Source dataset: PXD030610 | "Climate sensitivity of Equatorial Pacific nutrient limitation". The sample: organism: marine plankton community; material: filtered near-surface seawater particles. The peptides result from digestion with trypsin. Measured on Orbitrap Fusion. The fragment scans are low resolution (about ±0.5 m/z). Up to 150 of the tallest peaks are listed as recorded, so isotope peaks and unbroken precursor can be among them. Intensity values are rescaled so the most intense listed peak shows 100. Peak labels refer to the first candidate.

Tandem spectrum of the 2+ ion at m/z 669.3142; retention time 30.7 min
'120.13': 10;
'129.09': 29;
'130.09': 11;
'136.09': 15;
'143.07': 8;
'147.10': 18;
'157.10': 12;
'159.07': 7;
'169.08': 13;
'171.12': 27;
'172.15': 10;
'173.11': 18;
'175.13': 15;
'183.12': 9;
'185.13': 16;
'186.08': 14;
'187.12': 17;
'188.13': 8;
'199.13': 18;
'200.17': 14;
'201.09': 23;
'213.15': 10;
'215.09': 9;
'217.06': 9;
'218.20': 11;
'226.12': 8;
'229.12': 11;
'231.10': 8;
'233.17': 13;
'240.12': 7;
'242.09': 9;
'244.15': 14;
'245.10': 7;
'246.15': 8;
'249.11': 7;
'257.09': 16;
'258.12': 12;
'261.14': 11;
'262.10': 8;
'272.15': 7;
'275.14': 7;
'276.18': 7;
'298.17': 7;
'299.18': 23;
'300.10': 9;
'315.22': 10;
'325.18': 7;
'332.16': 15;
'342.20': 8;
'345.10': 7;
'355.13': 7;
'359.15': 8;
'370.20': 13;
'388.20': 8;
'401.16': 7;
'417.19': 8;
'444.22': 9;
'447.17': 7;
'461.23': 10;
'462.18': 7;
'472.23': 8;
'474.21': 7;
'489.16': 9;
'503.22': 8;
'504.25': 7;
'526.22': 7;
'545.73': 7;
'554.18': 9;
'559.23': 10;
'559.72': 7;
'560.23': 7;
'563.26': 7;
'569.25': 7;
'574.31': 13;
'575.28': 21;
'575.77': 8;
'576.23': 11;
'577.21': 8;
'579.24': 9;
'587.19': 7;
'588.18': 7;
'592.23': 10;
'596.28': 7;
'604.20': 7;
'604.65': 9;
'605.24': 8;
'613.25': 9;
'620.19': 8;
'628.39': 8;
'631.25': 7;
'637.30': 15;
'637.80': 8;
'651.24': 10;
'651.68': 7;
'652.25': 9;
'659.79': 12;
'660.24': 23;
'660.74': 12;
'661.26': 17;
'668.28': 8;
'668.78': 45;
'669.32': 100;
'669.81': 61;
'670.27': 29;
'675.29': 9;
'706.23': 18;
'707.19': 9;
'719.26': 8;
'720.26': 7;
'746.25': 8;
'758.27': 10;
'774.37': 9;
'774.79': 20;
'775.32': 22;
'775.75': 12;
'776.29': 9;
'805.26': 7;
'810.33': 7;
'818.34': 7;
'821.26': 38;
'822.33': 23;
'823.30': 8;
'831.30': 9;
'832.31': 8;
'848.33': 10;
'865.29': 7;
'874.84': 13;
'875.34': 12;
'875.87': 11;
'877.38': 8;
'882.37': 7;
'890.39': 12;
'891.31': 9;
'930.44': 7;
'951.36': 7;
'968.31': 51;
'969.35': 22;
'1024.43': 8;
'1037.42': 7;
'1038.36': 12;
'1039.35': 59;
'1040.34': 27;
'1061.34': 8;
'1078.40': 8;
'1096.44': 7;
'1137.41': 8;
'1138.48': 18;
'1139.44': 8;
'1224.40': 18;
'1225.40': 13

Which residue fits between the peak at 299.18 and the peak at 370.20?
Gap: 71.02 | Match: alanine (A) | Residue mass: 71.04

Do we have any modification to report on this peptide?
No, nothing to report.

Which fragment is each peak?
1039.35 is y9+; 968.31 is y8+; 821.26 is y7+; 129.09 is y1-H2O+; 1040.34 is y9+ iso1; 171.12 is b2+; 299.18 is b3+; 822.33 is y7+ iso1; 201.09 is y2-NH3+; 660.24 is p-H2O++; 969.35 is y8+ iso1; 147.10 is y1+; 1224.40 is y11+; 706.23 is y6+; 332.16 is y3+; 370.20 is b4+; 1225.40 is y11+ iso1; 218.20 is y2+; 461.23 is y4+; 592.23 is y5+; 707.19 is y6+ iso1; 489.16 is a5+; 877.38 is b8+; 746.25 is b7+; 143.07 is a2+; 951.36 is y8-NH3+

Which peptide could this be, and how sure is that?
{"IGQAFDNMENAK": "very high"}

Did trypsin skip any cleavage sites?
None.